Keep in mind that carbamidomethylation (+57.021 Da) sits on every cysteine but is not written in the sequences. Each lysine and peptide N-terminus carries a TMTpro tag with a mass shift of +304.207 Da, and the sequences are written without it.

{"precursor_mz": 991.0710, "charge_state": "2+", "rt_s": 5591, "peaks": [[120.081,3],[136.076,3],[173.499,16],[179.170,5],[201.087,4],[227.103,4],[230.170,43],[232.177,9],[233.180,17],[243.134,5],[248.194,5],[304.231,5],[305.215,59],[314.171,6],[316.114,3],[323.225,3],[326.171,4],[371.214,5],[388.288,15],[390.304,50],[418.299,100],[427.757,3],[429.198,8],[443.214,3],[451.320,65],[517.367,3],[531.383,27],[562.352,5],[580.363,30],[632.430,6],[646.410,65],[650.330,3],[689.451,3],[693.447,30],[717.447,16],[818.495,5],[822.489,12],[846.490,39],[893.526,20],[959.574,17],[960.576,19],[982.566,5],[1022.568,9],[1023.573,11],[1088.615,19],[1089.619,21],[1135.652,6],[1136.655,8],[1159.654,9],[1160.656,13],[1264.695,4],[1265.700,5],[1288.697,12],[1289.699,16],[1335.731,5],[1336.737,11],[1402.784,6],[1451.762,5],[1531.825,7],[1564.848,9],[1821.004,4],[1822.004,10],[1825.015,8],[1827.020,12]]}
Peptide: ILDAELEAELEK
Confidence: secure, 99%
Modified residues: only the fixed ones
Theoretical neutral mass: 1980.1276 Da
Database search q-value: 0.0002
From protein: Charged multivesicular body protein 7 (Chmp7, D4A7H9)
Protein positions: 416-427
Neutral mass: 1980.127 Da
Labelled peaks: {"451.320": "y_1 +K", "580.363": "y_2 +E", "693.447": "y_3 +L", "822.489": "y_4 +E", "893.526": "y_5 +A", "1022.568": "y_6 +E", "1135.652": "y_7 +L", "1264.695": "y_8 +E", "1335.731": "y_9 +A", "418.299": "b_1 +I", "531.383": "b_2 +L", "646.410": "b_3 +D", "717.447": "b_4 +A", "846.490": "b_5 +E", "959.574": "b_6 +L", "1088.615": "b_7 +E", "1159.654": "b_8 +A", "1288.697": "b_9 +E", "562.352": "y_2-18", "390.304": "a_1", "689.451": "a_4", "818.495": "a_5", "982.566": "prec-17^2", "201.087": "int(AE)", "243.134": "int(EL)", "314.171": "int(AEL)", "316.114": "int(DAE)", "429.198": "int(LDAE)", "443.214": "int(AELE)", "305.215": "tag ion", "960.576": "b_6 M+1", "1023.573": "y_6 M+1", "1089.619": "b_7 M+1", "1136.655": "y_7 M+1", "1160.656": "b_8 M+1", "1265.700": "y_8 M+1", "1289.699": "b_9 M+1"}

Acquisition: The sample was sourced from Rattus norvegicus. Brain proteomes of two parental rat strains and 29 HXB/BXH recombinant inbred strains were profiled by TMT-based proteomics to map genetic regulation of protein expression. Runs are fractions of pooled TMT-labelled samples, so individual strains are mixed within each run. The sample: material: whole brain. Protease for the digest: trypsin. Precursors were fragmented using HCD; instrument: Orbitrap Fusion.